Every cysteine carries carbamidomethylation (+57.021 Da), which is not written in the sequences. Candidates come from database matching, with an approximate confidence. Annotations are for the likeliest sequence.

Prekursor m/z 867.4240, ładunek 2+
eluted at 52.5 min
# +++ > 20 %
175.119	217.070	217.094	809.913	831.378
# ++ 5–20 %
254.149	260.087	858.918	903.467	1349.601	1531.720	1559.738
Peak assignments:
175.12 y1 +R
831.38 y7
809.91 y14^2
260.09 b3 +DGS
903.47 b8
1559.74 b14
858.92 precursor-17^2
Suggested sequence: DGSVQLFRPNMNAER [0.90]
Modifications: none; Calculated mass: 1732.8315 Da; Share of listed intensity explained: 67%; Bond coverage: 4 of 14; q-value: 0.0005; Source protein: Branched-chain-amino-acid aminotransferase (IGS65_002285, A0AAX1K3V3); Residues: 67-81

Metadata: organism=Streptococcus mutans serotype C. Sample details: material: cytoplasmic membrane; medium: Terleckyj defined medium; genotype: srtA deletion. Cleaved with trypsin. Mass spectrometer: Q Exactive HF.